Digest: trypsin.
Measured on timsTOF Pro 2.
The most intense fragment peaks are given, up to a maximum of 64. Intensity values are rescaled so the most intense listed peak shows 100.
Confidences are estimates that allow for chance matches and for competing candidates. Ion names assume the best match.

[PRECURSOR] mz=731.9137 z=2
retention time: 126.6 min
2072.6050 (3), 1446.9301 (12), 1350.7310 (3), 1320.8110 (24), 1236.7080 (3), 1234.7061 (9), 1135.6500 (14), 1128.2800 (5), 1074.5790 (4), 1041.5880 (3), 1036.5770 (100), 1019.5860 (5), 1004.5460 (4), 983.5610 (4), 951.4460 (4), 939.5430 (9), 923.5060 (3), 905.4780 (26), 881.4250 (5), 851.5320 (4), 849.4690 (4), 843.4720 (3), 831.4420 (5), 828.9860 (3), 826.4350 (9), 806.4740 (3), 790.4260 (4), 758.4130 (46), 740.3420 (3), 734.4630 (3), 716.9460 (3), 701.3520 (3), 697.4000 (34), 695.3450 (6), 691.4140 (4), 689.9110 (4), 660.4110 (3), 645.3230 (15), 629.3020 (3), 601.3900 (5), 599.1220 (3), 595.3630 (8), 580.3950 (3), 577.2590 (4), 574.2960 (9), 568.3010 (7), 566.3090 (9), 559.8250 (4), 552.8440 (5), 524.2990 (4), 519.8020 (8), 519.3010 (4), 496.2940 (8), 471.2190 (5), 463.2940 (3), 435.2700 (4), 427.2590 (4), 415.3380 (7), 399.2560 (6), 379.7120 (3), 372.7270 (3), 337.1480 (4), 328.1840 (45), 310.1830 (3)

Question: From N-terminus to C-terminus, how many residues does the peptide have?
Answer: It contains 13 residues.

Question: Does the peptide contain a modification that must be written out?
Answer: No modifications to list.

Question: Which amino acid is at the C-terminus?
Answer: It is leucine or isoleucine (L/I).

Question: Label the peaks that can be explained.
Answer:
| m/z | ion |
|---|---|
| 463.29 | y4 |
| 697.40 | y6 |
| 826.44 | y7 |
| 939.54 | y8 |
| 1036.58 | y9 |
| 1135.65 | y10 |
| 1234.71 | y11 |
| 328.18 | b3 |
| 427.26 | b4 |
| 524.30 | b5 |
| 399.26 | a4 |
| 566.31 | internal PHALF |
| 574.30 | internal PIEPH |

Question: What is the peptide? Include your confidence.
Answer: IDVVPIEPHALFL
Est. probability: 99%

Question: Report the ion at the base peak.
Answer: Identity of m/z 1036.5770: y9 - the last 9 residues (PIEPHALFL), charge 1+.

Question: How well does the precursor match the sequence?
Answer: The m/z calculates to 731.9189, so the error is -7.0 ppm.